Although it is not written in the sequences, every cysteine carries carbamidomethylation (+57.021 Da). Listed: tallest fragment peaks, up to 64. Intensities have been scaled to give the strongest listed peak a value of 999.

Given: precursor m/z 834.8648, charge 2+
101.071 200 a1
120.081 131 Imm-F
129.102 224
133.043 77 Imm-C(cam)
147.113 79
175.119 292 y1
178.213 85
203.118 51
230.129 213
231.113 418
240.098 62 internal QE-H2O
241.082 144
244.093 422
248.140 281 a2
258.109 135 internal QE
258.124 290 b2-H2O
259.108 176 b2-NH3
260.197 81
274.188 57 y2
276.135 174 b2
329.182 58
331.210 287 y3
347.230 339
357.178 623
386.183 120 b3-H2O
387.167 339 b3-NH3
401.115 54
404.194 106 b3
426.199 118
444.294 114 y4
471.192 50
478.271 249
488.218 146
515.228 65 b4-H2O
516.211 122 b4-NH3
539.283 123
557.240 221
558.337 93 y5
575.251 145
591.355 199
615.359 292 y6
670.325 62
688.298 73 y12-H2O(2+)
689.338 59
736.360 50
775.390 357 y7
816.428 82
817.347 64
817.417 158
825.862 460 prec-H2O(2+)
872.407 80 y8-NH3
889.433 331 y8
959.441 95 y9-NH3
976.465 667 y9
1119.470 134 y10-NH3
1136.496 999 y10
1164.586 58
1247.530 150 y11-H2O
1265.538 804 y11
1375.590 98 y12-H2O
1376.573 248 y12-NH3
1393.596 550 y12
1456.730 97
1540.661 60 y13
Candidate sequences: {"QFQECSNCGNLGVR": "99%"}
Monoisotopic mass: 1667.7144 Da | Error: +0.4 ppm | Matched intensity: 65%

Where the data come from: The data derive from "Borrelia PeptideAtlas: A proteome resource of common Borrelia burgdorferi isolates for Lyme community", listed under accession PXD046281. The sample analysed here came from Borreliella burgdorferi.